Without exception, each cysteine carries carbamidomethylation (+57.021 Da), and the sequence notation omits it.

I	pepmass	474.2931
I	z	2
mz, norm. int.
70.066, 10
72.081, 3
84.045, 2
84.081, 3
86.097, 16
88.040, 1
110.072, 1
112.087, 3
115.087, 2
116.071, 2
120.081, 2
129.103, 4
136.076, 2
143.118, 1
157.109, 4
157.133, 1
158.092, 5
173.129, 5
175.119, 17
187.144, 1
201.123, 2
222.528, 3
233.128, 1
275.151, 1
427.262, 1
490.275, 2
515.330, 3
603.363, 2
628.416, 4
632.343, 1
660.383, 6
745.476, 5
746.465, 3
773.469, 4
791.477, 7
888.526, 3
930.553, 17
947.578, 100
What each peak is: 175.12 y1, 515.33 y5, 628.42 y6, 791.48 y7, 490.28 b4, 603.36 b5, 660.38 b6, 773.47 b7, 157.11 y1-H2O, 158.09 y1-NH3, 745.48 a7, 947.58 p, 86.10 imm. L/I, 112.09 imm. R-NH3, 136.08 imm. Y
ID: RYLGLGLR (high)
PTMs: none
Theoretical neutral mass: 946.5712 Da
Mass error: +0.4 ppm
Bonds covered: 7 of 7
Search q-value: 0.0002
Precursor neutral mass: 946.572 Da

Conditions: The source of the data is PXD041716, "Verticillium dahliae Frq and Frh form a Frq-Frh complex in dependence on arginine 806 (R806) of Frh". Origin (species): Verticillium dahliae JR2. Enzymatic digestion was performed using trypsin. The peptides were measured on Q Exactive HF. Charge deconvolution was applied to those fragments whose charge was readable.